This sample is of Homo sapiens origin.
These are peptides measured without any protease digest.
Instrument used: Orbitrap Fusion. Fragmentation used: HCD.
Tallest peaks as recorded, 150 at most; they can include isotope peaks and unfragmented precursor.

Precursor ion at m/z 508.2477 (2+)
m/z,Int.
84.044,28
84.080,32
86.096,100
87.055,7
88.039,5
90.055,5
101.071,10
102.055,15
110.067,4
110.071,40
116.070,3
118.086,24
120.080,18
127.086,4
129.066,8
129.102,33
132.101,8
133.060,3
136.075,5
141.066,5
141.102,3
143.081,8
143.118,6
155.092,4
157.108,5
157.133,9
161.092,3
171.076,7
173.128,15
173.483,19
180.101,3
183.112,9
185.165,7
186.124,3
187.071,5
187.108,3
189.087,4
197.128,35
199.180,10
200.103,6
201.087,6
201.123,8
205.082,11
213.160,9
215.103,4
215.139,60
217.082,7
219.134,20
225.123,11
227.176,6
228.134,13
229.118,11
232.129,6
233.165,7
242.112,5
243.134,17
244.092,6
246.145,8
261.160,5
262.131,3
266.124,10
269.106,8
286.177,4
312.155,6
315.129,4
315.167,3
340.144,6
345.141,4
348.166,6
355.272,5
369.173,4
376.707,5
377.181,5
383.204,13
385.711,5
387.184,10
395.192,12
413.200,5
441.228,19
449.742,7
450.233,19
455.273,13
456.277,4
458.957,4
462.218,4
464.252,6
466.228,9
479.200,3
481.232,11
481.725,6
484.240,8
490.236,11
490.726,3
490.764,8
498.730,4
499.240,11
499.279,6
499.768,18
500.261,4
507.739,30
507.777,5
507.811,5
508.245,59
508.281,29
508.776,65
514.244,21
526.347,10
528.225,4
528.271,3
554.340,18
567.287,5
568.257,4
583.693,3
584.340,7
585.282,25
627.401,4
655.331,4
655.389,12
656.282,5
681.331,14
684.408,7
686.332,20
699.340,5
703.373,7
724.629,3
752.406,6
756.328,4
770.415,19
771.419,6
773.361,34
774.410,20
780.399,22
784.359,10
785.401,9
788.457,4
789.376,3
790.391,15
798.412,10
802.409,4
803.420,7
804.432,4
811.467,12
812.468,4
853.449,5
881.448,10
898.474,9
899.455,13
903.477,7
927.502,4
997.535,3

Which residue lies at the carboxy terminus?
Valine (V)

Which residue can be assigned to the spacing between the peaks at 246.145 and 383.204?
Observed 137.059, residue mass 137.059, matched to histidine (H).

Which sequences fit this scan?
ELSTAMHQV (prob. 99%)

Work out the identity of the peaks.
84.044	E-H2O immonium
86.096	L/I immonium
101.071	Q immonium
102.055	a1
110.071	H immonium
118.086	y1
215.139	a2
225.123	b2-H2O
228.134	y2-H2O
229.118	y2-NH3
243.134	b2
246.145	y2
312.155	b3-H2O
340.144	internal AMH
383.204	y3
387.184	y7++
413.200	b4-H2O
484.240	b5-H2O
499.240	p-H2O++
508.245	p++
514.244	y4
568.257	y5-NH3
585.282	y5
686.332	y6
756.328	y7-NH3
773.361	y7

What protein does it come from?
Lysine-specific demethylase hairless (HR, O43593), residues 672 to 680.

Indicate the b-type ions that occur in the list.
b2.

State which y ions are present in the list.
y1, y2, y3, y4, y5, y6 and y7.